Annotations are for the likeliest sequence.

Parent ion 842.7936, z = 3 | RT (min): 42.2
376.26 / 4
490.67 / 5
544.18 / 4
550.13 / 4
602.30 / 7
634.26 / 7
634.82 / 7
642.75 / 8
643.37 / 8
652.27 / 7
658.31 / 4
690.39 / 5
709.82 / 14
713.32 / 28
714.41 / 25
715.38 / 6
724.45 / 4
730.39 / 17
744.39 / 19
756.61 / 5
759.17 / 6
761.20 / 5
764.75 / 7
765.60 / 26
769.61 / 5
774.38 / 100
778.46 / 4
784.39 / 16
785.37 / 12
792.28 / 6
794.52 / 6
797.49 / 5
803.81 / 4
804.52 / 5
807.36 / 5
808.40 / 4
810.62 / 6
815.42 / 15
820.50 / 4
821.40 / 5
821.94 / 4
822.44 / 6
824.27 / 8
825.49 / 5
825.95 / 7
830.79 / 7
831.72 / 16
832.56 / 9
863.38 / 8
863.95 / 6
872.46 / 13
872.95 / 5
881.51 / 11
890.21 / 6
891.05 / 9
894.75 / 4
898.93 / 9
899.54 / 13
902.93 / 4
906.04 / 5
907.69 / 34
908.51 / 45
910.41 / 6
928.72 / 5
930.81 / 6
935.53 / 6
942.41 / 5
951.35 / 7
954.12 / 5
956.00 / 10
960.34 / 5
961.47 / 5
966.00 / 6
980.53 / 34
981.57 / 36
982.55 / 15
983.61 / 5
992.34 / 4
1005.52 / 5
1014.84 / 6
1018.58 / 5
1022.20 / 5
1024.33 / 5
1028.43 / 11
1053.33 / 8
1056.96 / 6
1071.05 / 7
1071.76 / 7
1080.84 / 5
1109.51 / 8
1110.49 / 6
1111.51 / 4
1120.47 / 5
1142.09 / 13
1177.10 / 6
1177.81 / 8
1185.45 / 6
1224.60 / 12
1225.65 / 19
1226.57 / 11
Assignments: 713.32 = y7+; 784.39 = y8+; 980.53 = y10+; 1109.51 = y11+; 1224.60 = y12+; 1028.43 = y20++; 709.82 = b12++; 774.38 = b13++; 872.46 = b15++; 907.69 = b16++; 956.00 = b17++; 643.37 = b11-NH3++ or b11-H2O++; 898.93 = b16-NH3++ or b16-H2O++; 1110.49 = y11+ M+1
Candidates, best first: {"K[TMT6plex]GGTIDITSSIDEPVAPAEGIAR": "85%"}
Mods: a TMT 6/10/11-plex tag on K1
Calculated monoisotopic mass: 2525.3540 Da
Matched intensity: 30%
Bond coverage: 7 of 22
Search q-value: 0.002
From protein: Isoaspartyl dipeptidase (iadA, P39377)
Taxon: Escherichia coli
Precursor neutral mass: 2525.359 Da
Order not fixed by the main ion series: K1-G3, T4-I11, P14-V15, A18-R23

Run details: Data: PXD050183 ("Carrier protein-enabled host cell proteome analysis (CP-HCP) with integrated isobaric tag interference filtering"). The analysed material came from Escherichia coli. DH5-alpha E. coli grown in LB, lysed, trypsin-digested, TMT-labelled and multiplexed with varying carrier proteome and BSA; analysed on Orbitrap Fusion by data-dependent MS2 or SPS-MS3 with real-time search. Recorded for this sample: strain: DH5-alpha; material: cell lysate digest; medium: LB broth. Proteins were proteolysed with trypsin. Run on Orbitrap Fusion, fragmented with CID. Fragment m/z values are accurate only to about 0.5.